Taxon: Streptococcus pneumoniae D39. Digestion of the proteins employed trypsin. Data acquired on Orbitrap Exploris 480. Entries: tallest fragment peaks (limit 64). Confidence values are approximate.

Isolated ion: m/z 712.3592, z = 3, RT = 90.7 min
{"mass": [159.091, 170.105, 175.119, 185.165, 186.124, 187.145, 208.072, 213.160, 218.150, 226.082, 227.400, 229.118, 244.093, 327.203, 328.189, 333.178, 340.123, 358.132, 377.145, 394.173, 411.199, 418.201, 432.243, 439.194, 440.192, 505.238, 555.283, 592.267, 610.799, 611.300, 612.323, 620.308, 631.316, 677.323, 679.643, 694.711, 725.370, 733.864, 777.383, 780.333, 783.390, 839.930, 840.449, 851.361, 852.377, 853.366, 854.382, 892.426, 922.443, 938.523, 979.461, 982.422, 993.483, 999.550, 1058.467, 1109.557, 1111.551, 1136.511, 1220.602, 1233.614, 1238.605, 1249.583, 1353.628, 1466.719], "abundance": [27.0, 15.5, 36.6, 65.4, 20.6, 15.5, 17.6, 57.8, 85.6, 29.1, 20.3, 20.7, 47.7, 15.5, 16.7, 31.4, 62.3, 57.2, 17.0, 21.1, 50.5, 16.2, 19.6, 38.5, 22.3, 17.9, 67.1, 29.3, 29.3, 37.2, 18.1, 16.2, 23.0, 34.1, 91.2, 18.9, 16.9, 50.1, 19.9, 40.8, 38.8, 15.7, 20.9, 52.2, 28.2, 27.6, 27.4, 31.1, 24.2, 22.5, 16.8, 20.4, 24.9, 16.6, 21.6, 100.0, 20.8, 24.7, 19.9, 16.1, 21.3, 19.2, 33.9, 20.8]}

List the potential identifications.
1) ENNVLVLDEPTNHLDVDAK [confident]

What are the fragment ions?
1109.557 y10, 218.150 y2, 555.283 y10^2, 185.165 int. VL-CO, 340.123 b3-H2O, 213.160 int. VL, 358.132 b3, 733.864 y13^2, 244.093 b2, 783.390 y14^2, 439.194 b4-H2O, 611.300 y11-NH3^2, 677.323 y12^2, 1353.628 y12, 333.178 y3, 610.799 y11-H2O^2, 226.082 b2-H2O, 1238.605 y11, 1466.719 y13, 229.118 int. LD, 1220.602 y11-H2O, 432.243 y4, 328.189 int. VLD, 839.930 y15^2, 327.203 int. NVL